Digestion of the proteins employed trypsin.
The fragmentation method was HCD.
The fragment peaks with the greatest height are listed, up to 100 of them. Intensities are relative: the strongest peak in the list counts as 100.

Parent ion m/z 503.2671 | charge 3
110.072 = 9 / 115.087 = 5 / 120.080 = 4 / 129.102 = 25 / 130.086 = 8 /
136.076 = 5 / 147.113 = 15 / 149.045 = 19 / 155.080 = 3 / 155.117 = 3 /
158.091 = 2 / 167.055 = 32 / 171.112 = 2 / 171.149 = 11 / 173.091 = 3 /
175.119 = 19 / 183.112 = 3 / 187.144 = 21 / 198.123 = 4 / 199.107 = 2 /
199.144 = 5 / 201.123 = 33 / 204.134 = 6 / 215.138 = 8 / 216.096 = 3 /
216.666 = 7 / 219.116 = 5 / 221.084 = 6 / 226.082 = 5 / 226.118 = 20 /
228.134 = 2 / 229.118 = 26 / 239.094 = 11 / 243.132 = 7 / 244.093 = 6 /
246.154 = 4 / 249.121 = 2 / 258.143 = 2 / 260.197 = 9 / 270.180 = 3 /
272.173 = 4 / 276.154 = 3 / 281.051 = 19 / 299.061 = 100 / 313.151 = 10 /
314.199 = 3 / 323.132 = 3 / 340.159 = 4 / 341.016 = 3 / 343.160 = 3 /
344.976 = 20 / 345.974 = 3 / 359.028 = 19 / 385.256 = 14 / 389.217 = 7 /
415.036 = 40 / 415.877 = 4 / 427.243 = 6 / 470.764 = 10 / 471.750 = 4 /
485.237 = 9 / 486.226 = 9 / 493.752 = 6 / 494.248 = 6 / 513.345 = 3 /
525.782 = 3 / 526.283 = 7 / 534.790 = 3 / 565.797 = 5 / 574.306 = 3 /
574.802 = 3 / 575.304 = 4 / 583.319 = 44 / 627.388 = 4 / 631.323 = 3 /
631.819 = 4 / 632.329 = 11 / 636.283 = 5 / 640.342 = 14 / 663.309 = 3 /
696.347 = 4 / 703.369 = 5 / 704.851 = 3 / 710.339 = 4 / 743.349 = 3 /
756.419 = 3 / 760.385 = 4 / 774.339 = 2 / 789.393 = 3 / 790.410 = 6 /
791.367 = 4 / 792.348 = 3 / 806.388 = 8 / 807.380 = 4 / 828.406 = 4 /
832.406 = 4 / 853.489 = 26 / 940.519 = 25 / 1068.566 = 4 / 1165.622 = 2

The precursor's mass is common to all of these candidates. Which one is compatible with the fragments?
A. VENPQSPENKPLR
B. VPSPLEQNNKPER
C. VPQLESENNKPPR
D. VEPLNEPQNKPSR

Answer: A, VENPQSPENKPLR.

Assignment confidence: very high
Peaks accounted for: {"y10++": 583.32, "a2": 201.12, "b2": 229.12, "y7": 853.49, "y8": 940.52, "y1": 175.12, "y11++": 640.34, "y3": 385.26, "y8++": 470.76, "internal-PQS": 313.15, "y9-NH3++": 526.28, "y10+++": 389.22, "y7++": 427.24, "y11-NH3++": 631.82, "y9": 1068.57, "internal-NPQ": 340.16, "y12-NH3++": 696.35, "y5": 627.39, "y10-NH3++ iso1": 575.30, "b3": 343.16, "y12++": 704.85, "y9-H2O++": 525.78, "y10-NH3++": 574.80, "y9++": 534.79, "y5++": 314.20, "y10-H2O++": 574.31, "y4": 513.35, "y1-NH3": 158.09, "y10": 1165.62}